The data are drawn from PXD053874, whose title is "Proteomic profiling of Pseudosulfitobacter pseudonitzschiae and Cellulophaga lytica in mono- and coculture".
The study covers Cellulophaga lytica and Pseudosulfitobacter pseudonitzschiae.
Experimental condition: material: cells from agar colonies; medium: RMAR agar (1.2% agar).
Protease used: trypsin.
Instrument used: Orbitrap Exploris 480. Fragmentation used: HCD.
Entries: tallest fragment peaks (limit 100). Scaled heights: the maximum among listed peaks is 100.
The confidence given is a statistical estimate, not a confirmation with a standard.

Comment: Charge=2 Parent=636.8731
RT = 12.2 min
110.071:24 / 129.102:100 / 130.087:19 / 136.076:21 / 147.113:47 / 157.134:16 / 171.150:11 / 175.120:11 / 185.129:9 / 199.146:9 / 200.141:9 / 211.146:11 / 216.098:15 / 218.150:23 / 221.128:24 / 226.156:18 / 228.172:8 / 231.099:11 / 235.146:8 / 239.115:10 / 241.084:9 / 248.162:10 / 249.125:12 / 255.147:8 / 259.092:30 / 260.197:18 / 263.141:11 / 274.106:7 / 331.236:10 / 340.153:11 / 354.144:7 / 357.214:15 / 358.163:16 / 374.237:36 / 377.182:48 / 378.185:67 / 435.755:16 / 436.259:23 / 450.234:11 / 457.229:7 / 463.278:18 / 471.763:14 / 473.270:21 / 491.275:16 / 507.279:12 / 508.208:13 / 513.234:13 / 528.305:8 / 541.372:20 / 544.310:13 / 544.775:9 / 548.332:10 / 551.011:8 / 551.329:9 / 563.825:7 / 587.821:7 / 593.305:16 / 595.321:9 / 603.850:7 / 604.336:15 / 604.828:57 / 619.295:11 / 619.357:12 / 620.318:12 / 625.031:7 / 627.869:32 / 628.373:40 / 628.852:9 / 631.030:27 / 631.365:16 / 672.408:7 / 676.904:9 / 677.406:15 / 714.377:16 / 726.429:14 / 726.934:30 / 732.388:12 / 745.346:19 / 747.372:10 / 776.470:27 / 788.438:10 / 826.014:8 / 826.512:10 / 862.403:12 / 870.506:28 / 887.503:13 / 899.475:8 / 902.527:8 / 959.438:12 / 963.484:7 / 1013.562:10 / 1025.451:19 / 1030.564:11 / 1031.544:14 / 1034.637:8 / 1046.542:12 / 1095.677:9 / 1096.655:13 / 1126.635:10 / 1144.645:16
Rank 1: HTDHKIPIIAK
Match confidence: highly likely, 90%
Modified residues: none
Monoisotopic mass: 1271.7350 Da
Backbone bonds with an ion: 7 of 10
Species: Cellulophaga lytica
Neutral mass: 1271.732 Da
Annotated peaks: 110.071 [imm H]; 129.102 [y1-H2O]; 130.087 [y1-NH3]; 147.113 [y1]; 200.141 [y2-H2O]; 218.150 [y2]; 239.115 [b2]; 331.236 [y3]; 354.144 [b3]; 471.763 [b8++]; 528.305 [b9++]; 541.372 [y5]; 563.825 [b10++]; 619.295 [b5]; 627.869 [precursor-H2O++]; 628.373 [precursor-H2O++ isotope]; 714.377 [b6-H2O]; 732.388 [b6]; 1034.637 [y9]; 1126.635 [b10]